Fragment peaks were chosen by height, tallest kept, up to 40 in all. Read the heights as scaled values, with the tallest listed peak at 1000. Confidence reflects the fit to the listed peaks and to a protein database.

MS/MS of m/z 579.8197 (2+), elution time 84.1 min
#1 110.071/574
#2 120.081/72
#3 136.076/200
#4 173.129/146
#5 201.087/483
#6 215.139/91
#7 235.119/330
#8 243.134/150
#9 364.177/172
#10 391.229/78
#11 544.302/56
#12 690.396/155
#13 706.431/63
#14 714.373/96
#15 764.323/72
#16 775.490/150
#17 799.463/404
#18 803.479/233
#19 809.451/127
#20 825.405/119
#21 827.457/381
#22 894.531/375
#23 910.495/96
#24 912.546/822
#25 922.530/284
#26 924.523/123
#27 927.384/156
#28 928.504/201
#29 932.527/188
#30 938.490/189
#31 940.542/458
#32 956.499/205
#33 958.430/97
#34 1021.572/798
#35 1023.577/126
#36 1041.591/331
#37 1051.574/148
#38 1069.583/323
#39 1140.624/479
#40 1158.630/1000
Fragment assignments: Imm-H (110.071), Imm-F (120.081), y2-H2O (201.087), int(LE-CO) (215.139), b2 (235.119), int(LE) (243.134), b3-H2O (364.177), int(PFKGFL) (690.396), b6 (714.373), a7 (799.463), b7-H2O (809.451), b7 (827.457), a8 (912.546), b8-H2O (922.530), y8 (924.523), b8 (940.542), y9 (1021.572), a9 (1041.591), b9-H2O (1051.574), b9 (1069.583), precursor (1158.630)
Peptide: HPFKGFLLEA
Probability correct: 0.99
PTMs: none
Precursor mass error: +1.3 ppm
Intensity explained: 69%
Bond coverage: 6 of 9
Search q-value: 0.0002
Protein's organism: Homo sapiens
Measured neutral mass: 1157.625 Da
Residues the ladder does not order: F3-F6

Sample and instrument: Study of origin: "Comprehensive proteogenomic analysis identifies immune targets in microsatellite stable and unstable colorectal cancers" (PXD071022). Taxonomy: Homo sapiens. The sample: material: primary tumor tissue (large intestine); clinical group: mucinous adenocarcinoma; extract: HLA class I peptides (W6/32 immunoprecipitation). Enzyme field: none; sample not digested. Acquired on Orbitrap Ascend.